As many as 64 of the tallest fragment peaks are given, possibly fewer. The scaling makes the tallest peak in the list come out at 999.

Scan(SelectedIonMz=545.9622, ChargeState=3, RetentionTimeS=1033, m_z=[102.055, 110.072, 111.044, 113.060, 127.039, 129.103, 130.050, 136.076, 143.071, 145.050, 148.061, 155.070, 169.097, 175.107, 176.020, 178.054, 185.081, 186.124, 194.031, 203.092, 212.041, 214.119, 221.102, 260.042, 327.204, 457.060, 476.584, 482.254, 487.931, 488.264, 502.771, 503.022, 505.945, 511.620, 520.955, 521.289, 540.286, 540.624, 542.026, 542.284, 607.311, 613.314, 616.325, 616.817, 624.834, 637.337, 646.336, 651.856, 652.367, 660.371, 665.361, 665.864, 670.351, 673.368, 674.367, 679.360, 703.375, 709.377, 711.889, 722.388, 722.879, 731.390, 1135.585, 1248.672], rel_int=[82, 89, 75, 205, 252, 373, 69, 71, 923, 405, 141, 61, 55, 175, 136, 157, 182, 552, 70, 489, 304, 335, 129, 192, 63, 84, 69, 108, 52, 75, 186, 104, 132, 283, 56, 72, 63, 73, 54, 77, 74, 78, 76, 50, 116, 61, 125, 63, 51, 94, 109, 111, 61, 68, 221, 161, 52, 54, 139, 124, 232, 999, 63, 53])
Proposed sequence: NVIKEKYGKDATNVG [highly likely]
Precursor error: +1.2 ppm | Share of listed intensity explained: 34% | Cleavages seen: 4 of 14 | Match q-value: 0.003 | Protein match: Alpha-enolase (ENO1, P06733) | Position in protein: 194-208 | Species: Homo sapiens | Neutral mass: 1634.865 Da | Order taken from the database: N1-V2, K4-T12, V14-G15
Assigned peaks: 731.390 b(13)^2, 186.124 a(2), 214.119 b(2), 722.879 b(13)-NH3^2, 674.367 b(12)^2, 175.107 y(2), 711.889 y(13)^2, 646.336 y(12)-H2O^2, 722.388 b(13)-H2O^2, 665.864 b(12)-H2O^2+i, 665.361 b(12)-H2O^2, 102.055 imm. E, 540.624 prec-NH3^3+i, 136.076 imm. Y, 540.286 prec-NH3^3, 327.204 b(3), 703.375 y(13)-NH3^2

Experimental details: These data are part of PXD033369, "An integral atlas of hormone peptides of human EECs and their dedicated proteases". This one is from Homo sapiens. The workflow contained no protease digestion step. The instrument used was Orbitrap Exploris 480.